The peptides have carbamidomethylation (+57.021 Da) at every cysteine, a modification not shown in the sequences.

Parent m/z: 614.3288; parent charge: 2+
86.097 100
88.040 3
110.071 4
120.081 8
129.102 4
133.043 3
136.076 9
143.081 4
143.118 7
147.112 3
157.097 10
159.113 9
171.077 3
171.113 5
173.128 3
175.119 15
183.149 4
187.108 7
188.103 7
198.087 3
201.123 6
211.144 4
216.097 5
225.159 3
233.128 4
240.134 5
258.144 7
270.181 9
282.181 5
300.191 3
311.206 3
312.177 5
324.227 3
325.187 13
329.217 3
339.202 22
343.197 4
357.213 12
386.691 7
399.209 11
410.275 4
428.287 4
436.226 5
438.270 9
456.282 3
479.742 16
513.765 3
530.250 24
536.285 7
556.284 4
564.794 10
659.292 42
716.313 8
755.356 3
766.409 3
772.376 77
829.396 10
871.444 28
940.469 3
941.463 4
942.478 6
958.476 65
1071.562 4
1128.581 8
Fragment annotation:
86.097 → Imm-L/I
110.071 → Imm-H
129.102 → a2
143.118 → int(GI-CO)
157.097 → b2
159.113 → int(SV-CO)
171.113 → int(GI)
173.128 → int(IS-CO)
175.119 → y1
187.108 → int(SV)
201.123 → int(IS)
240.134 → int(GIS-H2O)
258.144 → int(GIS)
270.181 → b3
282.181 → int(ISV-H2O)
300.191 → int(ISV)
312.177 → y2
329.217 → a4
339.202 → b4-H2O
357.213 → b4
386.691 → y6^2
399.209 → y3
428.287 → a5
436.226 → y7^2
438.270 → b5-H2O
456.282 → b5
479.742 → y8^2
530.250 → y4
536.285 → y9^2
556.284 → y10-NH3^2
564.794 → y10^2
659.292 → y5
755.356 → y6-NH3
772.376 → y6
871.444 → y7
940.469 → y8-H2O
958.476 → y8
1071.562 → y9
1128.581 → y10
Top hit: VGISVLEMSHR (99%)
Mods: none
Chemical formula: C52H90N16O16S
Precursor error: -0.9 ppm
Explained intensity: 82%
Bonds covered: 10 of 10
Protein: Phosphoserine aminotransferase (PSAT1, Q9Y617)
Residues: 35-45
Neutral mass: 1226.643 Da
Residues whose order the peaks leave open: none

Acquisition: Source species: Homo sapiens. Recorded for this sample: run type: fraction series; strain: Hep3B; material: cells; health: hepatocellular carcinoma; method: Q Exactive, data-dependent LC-MS/MS; fraction: fraction 10. Ions fragmented via HCD.